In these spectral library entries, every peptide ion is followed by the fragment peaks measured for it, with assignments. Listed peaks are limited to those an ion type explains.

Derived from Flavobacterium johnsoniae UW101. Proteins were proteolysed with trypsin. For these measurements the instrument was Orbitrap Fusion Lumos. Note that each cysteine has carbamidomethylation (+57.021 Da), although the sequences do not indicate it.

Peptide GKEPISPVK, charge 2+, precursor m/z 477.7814
(129.101,84) [y1-H2O]
(130.085,9) [y1-NH3]
(147.112,20) [y1]
(168.112,3) [b2-H2O]
(169.096,8) [b2-NH3]
(169.132,5) [PV-CO internal]
(186.123,56) [b2]
(197.127,9) [PV internal]
(246.180,3) [y2]
(284.160,3) [SPV internal]
(297.154,21) [b3-H2O]
(298.141,2) [b3-NH3]
(298.175,4) [PIS internal]
(315.165,36) [b3]
(343.232,42) [y3]
(395.225,3) [PISP internal]
(412.255,3) [y4-H2O]
(430.264,35) [y4]
(468.775,4) [prec-H2O 2+]
(543.349,7) [y5]
(594.322,3) [b6-H2O]
(612.331,4) [b6]
(622.386,3) [y6-H2O]
(640.399,100) [y6]
(751.430,20) [y7-H2O]
(769.440,32) [y7]
(790.441,2) [b8-H2O]
Certainty: 99%

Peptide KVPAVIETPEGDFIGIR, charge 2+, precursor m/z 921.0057
(169.096,60) [PA internal]
(175.118,16) [y1]
(185.164,6) [VI-CO internal]
(200.175,3) [a2]
(213.158,5) [VI internal]
(243.133,3) [IE internal]
(268.164,83) [VPA internal]
(345.223,5) [y3]
(381.247,14) [PAVI internal]
(399.149,4) [PEGD internal]
(510.289,7) [PAVIE internal]
(605.373,38) [y5]
(777.420,16) [y7]
(906.458,5) [y8]
(1003.513,100) [y9]
(1104.559,52) [y10]
(1215.590,15) [y11-H2O]
(1233.600,58) [y11]
(1346.682,57) [y12]
(1445.752,18) [y13]
(1516.788,10) [y14]
(1596.823,5) [y15-NH3]
(1613.838,25) [y15]
Certainty: 99%

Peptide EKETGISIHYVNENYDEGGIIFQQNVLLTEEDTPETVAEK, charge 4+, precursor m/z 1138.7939
(199.107,9) [TP internal]
(203.101,10) [ET-CO internal]
(214.117,8) [VN internal]
(227.101,10) [PE internal]
(231.096,12) [ET internal]
(240.133,20) [b2-H2O]
(243.107,14) [QN internal]
(258.144,18) [b2]
(276.133,25) [FQ internal]
(276.154,14) [y2]
(310.139,29) [TPE-H2O internal]
(328.149,20) [TPE internal]
(342.175,13) [QNV internal]
(347.191,52) [y3]
(371.165,10) [QQN internal]
(404.190,11) [FQQ internal]
(446.259,19) [y4]
(498.255,11) [b9 2+]
(547.306,27) [y5]
(640.328,8) [b6-H2O]
(658.338,8) [b6]
(773.400,100) [y7]
(874.446,34) [y8]
(946.931,15) [b16 2+]
(971.461,8) [y9-H2O]
(989.472,37) [y9]
(995.509,14) [b9]
(1059.470,16) [b19-H2O 2+]
(1068.475,28) [b19 2+]
(1100.498,12) [y10-H2O]
(1116.015,17) [b20-H2O 2+]
(1118.515,37) [y10]
(1125.017,26) [b20 2+]
(1125.516,42) [b20 2+ M+1]
(1140.560,9) [b10-H2O]
(1158.568,11) [b10]
(1172.553,8) [b21-H2O 2+]
(1181.552,23) [b21 2+]
(1229.553,10) [y11-H2O]
(1247.559,33) [y11]
(1255.090,10) [b22 2+]
(1257.635,13) [b11]
(1330.595,14) [y12-H2O]
(1348.602,53) [y12]
(1461.683,27) [y13]
(1574.762,13) [y14]
(1575.762,15) [y14 M+1]
Certainty: 99%

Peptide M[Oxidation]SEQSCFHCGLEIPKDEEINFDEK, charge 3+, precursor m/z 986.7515
(171.075,22) [b2-CH4SO]
(207.078,21) [a2]
(226.154,47) [PK internal]
(235.073,56) [b2]
(245.075,12) [DE internal]
(258.143,60) [y2-H2O]
(262.117,10) [NF internal]
(276.154,45) [y2]
(298.095,10) [HC internal]
(300.118,20) [b3-CH4SO]
(331.142,13) [CGL internal]
(341.180,16) [PKD internal]
(346.104,10) [b3-H2O]
(364.115,32) [b3]
(374.117,23) [DEE internal]
(391.180,33) [y3]
(445.162,10) [CFH internal]
(460.183,9) [CGLE internal]
(468.200,12) [HCGL internal]
(470.222,12) [PKDE internal]
(538.248,28) [y4]
(599.263,30) [PKDEE internal]
(635.265,10) [y5-NH3]
(652.290,52) [y5]
(682.320,34) [y11 2+]
(712.346,46) [PKDEEI internal]
(765.373,26) [y6]
(894.416,16) [y7]
(959.363,11) [b8-CH4SO]
(1023.457,19) [y8]
(1138.482,52) [y9]
(1266.574,19) [y10]
(1345.617,10) [y11-H2O]
(1346.607,15) [y11-NH3]
(1363.627,100) [y11]
(1418.536,38) [b12-CH4SO]
(1476.706,9) [y12]
(1482.532,25) [b12]
(1531.617,15) [b13-CH4SO]
Certainty: 99%